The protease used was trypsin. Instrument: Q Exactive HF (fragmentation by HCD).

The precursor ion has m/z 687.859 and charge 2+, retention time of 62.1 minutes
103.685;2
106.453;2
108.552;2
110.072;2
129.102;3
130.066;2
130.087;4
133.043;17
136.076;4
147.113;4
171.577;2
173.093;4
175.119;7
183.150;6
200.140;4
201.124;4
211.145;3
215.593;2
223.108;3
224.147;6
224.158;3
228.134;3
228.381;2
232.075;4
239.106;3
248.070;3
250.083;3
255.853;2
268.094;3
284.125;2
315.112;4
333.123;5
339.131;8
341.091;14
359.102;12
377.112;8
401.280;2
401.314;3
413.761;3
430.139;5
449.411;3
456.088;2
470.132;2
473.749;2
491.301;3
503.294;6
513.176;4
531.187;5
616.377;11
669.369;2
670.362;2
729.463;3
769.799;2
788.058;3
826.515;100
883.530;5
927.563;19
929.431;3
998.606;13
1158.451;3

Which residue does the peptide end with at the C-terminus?
Residue: arginine (R).

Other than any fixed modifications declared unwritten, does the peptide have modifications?
Yes, the peptide bears carbamidomethylation on C3.

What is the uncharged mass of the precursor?
With 1.00728 as the proton mass, (m/z − 1.00728) × 2 = 1373.703 Da.

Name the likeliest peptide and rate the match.
ESC[Carbamidomethyl]ATPILTQVR - 99%

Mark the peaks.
[(133.043, "Imm-C(cam)"), (173.093, "AT internal"), (175.119, "y1"), (183.150, "PI-28 internal"), (200.140, "QV-28 internal"), (211.145, "PI internal"), (228.134, "QV internal"), (232.075, "C[Carbamidomethyl]A internal"), (248.070, "SC[Carbamidomethyl] internal"), (315.112, "C[Carbamidomethyl]AT-18 internal"), (333.123, "C[Carbamidomethyl]AT internal"), (359.102, "b3-18"), (377.112, "b3"), (413.761, "y7^2+"), (430.139, "b4-18"), (503.294, "y4"), (531.187, "b5-18"), (616.377, "y5"), (729.463, "y6"), (826.515, "y7"), (927.563, "y8"), (998.606, "y9")]

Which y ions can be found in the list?
y1, y4, y5, y6, y7, y8 and y9.

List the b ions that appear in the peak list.
b3.

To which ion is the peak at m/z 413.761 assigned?
m/z 413.761 is identified as y7^2+, representing the last 7 residues (PILTQVR), charge 2+.